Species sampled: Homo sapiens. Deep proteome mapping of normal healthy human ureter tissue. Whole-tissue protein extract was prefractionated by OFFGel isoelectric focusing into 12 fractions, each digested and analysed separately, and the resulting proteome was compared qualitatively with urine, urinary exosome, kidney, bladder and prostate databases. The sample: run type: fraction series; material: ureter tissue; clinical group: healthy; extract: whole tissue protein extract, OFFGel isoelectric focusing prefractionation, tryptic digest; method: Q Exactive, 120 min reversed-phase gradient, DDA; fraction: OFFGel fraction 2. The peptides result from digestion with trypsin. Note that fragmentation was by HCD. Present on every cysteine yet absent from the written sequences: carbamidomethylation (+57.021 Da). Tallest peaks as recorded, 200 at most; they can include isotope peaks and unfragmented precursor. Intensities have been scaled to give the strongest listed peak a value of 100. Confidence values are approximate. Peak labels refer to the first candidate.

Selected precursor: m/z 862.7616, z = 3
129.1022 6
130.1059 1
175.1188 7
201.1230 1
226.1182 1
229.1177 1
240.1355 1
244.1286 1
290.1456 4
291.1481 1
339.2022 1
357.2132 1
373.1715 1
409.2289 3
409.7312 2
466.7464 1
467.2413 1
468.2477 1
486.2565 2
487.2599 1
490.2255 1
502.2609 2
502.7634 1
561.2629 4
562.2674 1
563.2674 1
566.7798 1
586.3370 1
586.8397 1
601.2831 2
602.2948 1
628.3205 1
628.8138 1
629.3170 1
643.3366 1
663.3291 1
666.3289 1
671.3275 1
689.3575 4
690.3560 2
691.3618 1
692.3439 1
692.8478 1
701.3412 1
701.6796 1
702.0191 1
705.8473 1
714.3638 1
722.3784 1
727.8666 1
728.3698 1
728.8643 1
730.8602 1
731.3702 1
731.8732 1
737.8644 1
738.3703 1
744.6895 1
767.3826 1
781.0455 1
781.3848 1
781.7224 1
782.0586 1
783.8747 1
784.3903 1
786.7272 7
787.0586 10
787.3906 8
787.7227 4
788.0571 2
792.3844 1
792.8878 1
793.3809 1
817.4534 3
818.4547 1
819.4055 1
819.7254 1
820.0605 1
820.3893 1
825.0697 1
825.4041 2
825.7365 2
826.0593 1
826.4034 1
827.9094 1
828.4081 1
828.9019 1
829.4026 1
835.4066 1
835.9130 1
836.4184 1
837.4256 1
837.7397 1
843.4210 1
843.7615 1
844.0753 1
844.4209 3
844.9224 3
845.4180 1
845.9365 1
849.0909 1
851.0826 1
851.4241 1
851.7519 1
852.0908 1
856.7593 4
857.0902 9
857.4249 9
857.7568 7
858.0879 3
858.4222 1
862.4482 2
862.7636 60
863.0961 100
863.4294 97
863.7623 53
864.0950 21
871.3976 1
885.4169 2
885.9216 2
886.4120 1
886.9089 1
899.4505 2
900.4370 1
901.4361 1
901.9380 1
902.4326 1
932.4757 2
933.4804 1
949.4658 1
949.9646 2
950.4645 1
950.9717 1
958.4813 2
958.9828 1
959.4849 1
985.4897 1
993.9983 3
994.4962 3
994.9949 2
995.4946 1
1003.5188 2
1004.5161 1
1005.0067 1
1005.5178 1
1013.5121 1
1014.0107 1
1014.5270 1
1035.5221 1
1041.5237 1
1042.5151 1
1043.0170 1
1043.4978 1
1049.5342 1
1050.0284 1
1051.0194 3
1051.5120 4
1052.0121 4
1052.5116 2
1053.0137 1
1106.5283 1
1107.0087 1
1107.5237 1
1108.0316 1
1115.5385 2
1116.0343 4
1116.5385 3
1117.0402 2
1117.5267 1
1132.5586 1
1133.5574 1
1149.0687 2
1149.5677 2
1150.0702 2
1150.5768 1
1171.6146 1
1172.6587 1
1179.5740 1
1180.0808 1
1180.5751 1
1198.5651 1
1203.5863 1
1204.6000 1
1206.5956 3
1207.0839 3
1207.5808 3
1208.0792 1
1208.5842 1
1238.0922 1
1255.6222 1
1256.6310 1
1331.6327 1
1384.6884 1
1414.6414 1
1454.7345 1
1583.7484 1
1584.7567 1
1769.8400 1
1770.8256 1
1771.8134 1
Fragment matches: 175.1188 [y(1)] | 201.1230 [a(2)] | 229.1177 [b(2)] | 244.1286 [DK internal] | 290.1456 [y(2)] | 291.1481 [y(2) M+1] | 339.2022 [b(3)-H2O] | 357.2132 [b(3)] | 373.1715 [DKE internal] | 409.2289 [y(7)++] | 409.7312 [y(7)++ M+1] | 466.7464 [y(8)++] | 468.2477 [b(4)-H2O] | 486.2565 [b(4)] | 487.2599 [b(4) M+1] | 490.2255 [y(4)] | 502.2609 [y(9)++] | 502.7634 [y(9)++ M+1] | 561.2629 [y(5)] | 562.2674 [y(5) M+1] | 563.2674 [y(5) M+2] | 566.7798 [y(10)++] | 602.2948 [y(11)++] | 628.3205 [b(11)++] | 643.3366 [a(6)] | 666.3289 [y(12)++] | 671.3275 [b(6)] | 689.3575 [y(6)] | 690.3560 [y(6) M+1] | 691.3618 [y(6) M+2] | 692.3439 [b(12)++] | 692.8478 [b(12)++ M+1] | 727.8666 [b(13)++] | 728.3698 [b(13)++ M+1] | 730.8602 [y(13)++] | 767.3826 [b(7)-NH3] | 783.8747 [b(14)-NH3++] | 786.7272 [y(21)+++] | 787.0586 [y(21)+++ M+1] | 787.3906 [y(21)+++ M+2] | 787.7227 [y(21)+++ M+3] | 792.3844 [b(14)++] | 792.8878 [b(14)++ M+1] | 817.4534 [y(7)] | 818.4547 [y(7) M+1] | 819.4055 [b(15)-NH3++] | 825.0697 [y(22)+++] | 825.4041 [y(22)+++ M+1] | 825.7365 [y(22)+++ M+2] | 827.9094 [b(15)++] | 828.4081 [b(15)++ M+1] | 835.4066 [y(15)-H2O++] | 835.9130 [y(15)-H2O++ M+1] | 836.4184 [y(15)-H2O++ M+2] | 844.4209 [y(15)++] | 844.9224 [y(15)++ M+1] | 845.4180 [y(15)++ M+2] | 856.7593 [precursor-H2O+++] | 857.0902 [precursor-NH3+++] | 857.4249 [precursor-NH3+++ M+1] | 857.7568 [precursor-NH3+++ M+2] | 858.0879 [precursor-NH3+++ M+3] | 862.7636 [precursor+++] | 863.0961 [precursor+++ M+1] | 863.4294 [precursor+++ M+2] | 863.7623 [precursor+++ M+3] | 885.4169 [b(16)++] | 885.9216 [b(16)++ M+1] | 899.4505 [b(8)] | 901.9380 [y(16)++] | 902.4326 [y(16)++ M+1] | 932.4757 [y(8)] | 933.4804 [y(8) M+1] | 949.4658 [b(17)++] | 949.9646 [y(17)-NH3++] | 950.4645 [y(17)-NH3++ M+1] | 950.9717 [y(17)-NH3++ M+2] | 958.4813 [y(17)++] | 958.9828 [y(17)++ M+1] | 959.4849 [y(17)++ M+2] | 985.4897 [y(9)-H2O] | 993.9983 [y(18)++] | 994.4962 [y(18)++ M+1] | 994.9949 [y(18)++ M+2] | 995.4946 [y(18)++ M+3] | 1003.5188 [y(9)] | 1004.5161 [y(9) M+1] | 1005.5178 [y(9) M+2] | 1013.5121 [b(18)++] | 1014.0107 [b(18)++ M+1] | 1042.5151 [y(19)-NH3++] | 1043.0170 [y(19)-NH3++ M+1] | 1051.0194 [y(19)++] | 1051.5120 [y(19)++ M+1] | 1052.0121 [y(19)++ M+2] | 1052.5116 [y(19)++ M+3] | 1106.5283 [y(20)-H2O++] | 1107.0087 [y(20)-NH3++] | 1115.5385 [y(20)++] | 1116.0343 [y(20)++ M+1] | 1116.5385 [y(20)++ M+2] | 1117.0402 [y(20)++ M+3] | 1132.5586 [y(10)] | 1133.5574 [y(10) M+1] | 1149.0687 [b(21)++] | 1149.5677 [b(21)++ M+1] | 1150.0702 [b(21)++ M+2] | 1150.5768 [b(21)++ M+3] | 1179.5740 [y(21)++] | 1180.0808 [y(21)++ M+1] | 1180.5751 [y(21)++ M+2] | 1203.5863 [y(11)] | 1204.6000 [y(11) M+1] | 1206.5956 [b(22)++] | 1255.6222 [b(11)] | 1256.6310 [b(11) M+1] | 1331.6327 [y(12)] | 1454.7345 [b(13)] | 1583.7484 [b(14)] | 1584.7567 [b(14) M+1] | 1769.8400 [b(16)]
Peptide call: LDKENALDRAEQAEADKKAAEDR
Conf.: very strong, 99%
Calculated monoisotopic mass: 2585.2681 Da
Mass error: -2.0 ppm
Matched intensity: 87%
From protein: Tropomyosin alpha-1 chain (TPM1, P09493)
Protein's organism: Homo sapiens
Observed mass: 2585.263 Da